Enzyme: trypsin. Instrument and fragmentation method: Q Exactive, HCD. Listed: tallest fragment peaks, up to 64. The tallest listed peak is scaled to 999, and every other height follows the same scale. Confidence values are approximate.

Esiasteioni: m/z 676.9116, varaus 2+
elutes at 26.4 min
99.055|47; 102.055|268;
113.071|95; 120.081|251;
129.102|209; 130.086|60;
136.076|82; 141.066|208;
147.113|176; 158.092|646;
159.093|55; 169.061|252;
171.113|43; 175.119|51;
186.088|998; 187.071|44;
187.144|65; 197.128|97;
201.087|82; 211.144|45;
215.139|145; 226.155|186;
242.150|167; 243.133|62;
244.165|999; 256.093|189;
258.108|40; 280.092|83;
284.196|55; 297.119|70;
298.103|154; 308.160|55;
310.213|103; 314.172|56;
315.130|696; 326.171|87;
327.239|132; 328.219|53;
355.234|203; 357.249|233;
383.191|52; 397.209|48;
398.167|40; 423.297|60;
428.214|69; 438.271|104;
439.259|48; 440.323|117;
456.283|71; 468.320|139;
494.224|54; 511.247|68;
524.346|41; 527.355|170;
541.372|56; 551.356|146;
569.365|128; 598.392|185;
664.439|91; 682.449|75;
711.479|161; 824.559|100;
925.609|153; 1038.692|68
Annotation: 102.055 = E immonium, 129.102 = y1-H2O, 130.086 = y1-NH3, 147.113 = y1, 158.092 = a2, 169.061 = b2-NH3, 171.113 = GL internal, 186.088 = b2, 187.144 = LT-CO internal, 197.128 = LT-H2O internal, 201.087 = AE internal, 211.144 = LP internal, 215.139 = LT internal, 226.155 = y2-H2O, 242.150 = LAG internal, 243.133 = EL internal, 244.165 = y2, 284.196 = GLL internal, 297.119 = b3-H2O, 298.103 = b3-NH3, 314.172 = AEL internal, 315.130 = b3, 355.234 = LLAG internal, 357.249 = y3, 428.214 = b4, 511.247 = b5-H2O, 527.355 = y5, 598.392 = y6, 711.479 = y7, 824.559 = y8, 925.609 = y9, 1038.692 = y10
Sequences that fit:
* NAELTLLAGLLPK | 0.99
Modifications: none | Chemical formula: C62H109N15O18 | Monoisotopic mass: 1351.8075 Da | Error: +0.8 ppm | Cleavages seen: 10 of 12 | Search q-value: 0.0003 | Observed mass: 1351.809 Da | Order not fixed by the main ion series: N1-A2, G9-L10